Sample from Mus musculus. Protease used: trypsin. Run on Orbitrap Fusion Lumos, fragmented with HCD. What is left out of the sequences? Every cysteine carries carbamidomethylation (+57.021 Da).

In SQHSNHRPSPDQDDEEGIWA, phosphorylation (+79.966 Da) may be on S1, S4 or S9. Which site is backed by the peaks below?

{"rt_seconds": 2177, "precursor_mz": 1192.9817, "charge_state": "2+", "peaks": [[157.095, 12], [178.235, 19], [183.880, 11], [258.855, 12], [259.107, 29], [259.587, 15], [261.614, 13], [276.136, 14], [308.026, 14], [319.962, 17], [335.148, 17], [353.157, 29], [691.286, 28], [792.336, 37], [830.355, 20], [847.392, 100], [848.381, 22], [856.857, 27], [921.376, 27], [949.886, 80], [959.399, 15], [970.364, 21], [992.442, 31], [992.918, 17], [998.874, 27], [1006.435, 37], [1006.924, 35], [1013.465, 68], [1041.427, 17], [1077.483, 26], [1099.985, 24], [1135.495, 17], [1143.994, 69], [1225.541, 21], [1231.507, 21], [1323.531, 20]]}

The answer is S9, corresponding to SQHSNHRPS[+79.9663]PDQDDEEGIWA. Putting the modification on S9 matches b6 at 691.286 and b7 at 847.392; putting it on S4 does not. Localization to S9 is in line with b3 at 353.157, b6 at 691.286 and b7 at 847.392; localization to S1 is not.

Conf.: 99%
Fragment matches: 276.136: y2, 335.148: b3-H2O, 353.157: b3, 691.286: b6, 792.336: b14-H3PO4^2, 847.392: b7, 856.857: b15-H3PO4^2, 921.376: b16-H3PO4^2, 949.886: b17-H3PO4^2, 970.364: b16^2, 998.874: b17^2, 1006.435: b18-H3PO4^2, 1013.465: b9-H3PO4, 1143.994: p-H3PO4^2, 1225.541: b11-H3PO4, 1323.531: b11